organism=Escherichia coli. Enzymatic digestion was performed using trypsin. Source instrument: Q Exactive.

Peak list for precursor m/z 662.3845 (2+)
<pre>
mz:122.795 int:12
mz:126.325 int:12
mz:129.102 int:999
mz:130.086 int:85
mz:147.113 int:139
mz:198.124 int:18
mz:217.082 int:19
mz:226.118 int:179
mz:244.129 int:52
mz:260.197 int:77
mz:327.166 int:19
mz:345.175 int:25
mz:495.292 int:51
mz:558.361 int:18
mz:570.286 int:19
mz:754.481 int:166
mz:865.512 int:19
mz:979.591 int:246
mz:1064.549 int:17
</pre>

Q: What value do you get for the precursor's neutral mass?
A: 1322.754 Da, i.e. (m/z − 1.00728) × 2.

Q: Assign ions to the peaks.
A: 147.113 is y1 +K, 260.197 is y2 +L, 558.361 is y5 +NAL, 754.481 is y7 +PV, 979.591 is y9 +PQ, 217.082 is b2 +TD, 345.175 is b3 +K, 570.286 is b5 +PQ, 129.102 is y1-H2O, 130.086 is y1-NH3, 865.512 is y8-NH3, 327.166 is b3-H2O, 495.292 is internal-PVNAL

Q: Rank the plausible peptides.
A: TDKPQPVNALLK
Certainty: 99%

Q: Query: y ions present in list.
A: y1, y2, y5, y7 and y9.